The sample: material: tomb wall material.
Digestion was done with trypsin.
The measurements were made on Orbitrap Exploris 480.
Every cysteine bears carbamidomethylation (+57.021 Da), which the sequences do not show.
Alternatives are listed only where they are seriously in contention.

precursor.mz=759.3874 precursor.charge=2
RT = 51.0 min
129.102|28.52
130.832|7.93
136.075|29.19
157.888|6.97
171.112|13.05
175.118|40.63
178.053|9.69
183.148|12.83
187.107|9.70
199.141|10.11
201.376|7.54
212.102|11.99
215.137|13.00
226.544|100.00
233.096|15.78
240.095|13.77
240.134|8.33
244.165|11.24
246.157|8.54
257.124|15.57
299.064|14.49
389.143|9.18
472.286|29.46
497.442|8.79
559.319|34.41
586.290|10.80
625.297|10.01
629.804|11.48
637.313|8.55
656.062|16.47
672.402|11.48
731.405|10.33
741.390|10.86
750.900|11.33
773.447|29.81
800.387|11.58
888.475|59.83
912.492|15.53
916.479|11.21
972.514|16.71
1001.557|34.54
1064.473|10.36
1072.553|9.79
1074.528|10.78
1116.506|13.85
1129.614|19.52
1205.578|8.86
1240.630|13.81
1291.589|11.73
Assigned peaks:
m/z 175.118: y1
m/z 472.286: y4
m/z 559.319: y5
m/z 672.402: y6
m/z 773.447: y7
m/z 888.475: y8
m/z 1001.557: y9
m/z 1129.614: y10
m/z 389.143: b3
m/z 233.096: a2
Peptide call: MEQQLDTLSPVTR, confident, 99%
Molecular formula: C63H108N18O23S; Calculated monoisotopic mass: 1516.7555 Da; Precursor mass error: +3.1 ppm; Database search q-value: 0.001; Residues the ladder does not order: M1-Q3, P10-T12